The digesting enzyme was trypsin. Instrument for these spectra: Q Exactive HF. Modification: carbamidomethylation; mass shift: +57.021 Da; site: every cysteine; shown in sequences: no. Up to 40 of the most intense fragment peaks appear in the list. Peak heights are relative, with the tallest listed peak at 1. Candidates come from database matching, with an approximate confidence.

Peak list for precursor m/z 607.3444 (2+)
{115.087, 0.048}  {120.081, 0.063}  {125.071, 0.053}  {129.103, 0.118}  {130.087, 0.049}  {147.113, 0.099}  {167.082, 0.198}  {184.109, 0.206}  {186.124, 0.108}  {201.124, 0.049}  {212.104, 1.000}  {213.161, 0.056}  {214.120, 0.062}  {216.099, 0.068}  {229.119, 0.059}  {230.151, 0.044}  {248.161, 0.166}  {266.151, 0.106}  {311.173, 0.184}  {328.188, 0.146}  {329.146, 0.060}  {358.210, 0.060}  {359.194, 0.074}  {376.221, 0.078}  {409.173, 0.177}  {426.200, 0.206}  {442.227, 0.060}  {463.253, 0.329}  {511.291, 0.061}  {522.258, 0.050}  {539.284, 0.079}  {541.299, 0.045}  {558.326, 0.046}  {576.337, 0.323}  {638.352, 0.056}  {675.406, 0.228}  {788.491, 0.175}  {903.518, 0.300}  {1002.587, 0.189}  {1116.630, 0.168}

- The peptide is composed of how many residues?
  Peptide length = 11 residues.

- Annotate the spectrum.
  147.11 y1 | 248.16 y2 | 376.22 y3 | 463.25 y4 | 576.34 y5 | 675.41 y6 | 788.49 y7 | 903.52 y8 | 1002.59 y9 | 1116.63 y10 | 212.10 b2 | 311.17 b3 | 426.20 b4 | 539.28 b5 | 638.35 b6 | 129.10 y1-H2O | 130.09 y1-NH3 | 230.15 y2-H2O | 358.21 y3-H2O | 359.19 y3-NH3 | 558.33 y5-H2O | 409.17 b4-NH3 | 522.26 b5-NH3 | 184.11 a2 | 511.29 a5 | 186.12 internal NV-CO | 201.12 internal LS | 213.16 internal LV | 214.12 internal NV | 216.10 internal SQ | 229.12 internal DL | 328.19 internal VDL | 329.15 internal NVD

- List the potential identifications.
  PNVDLVLSQTK
Conf.: 99%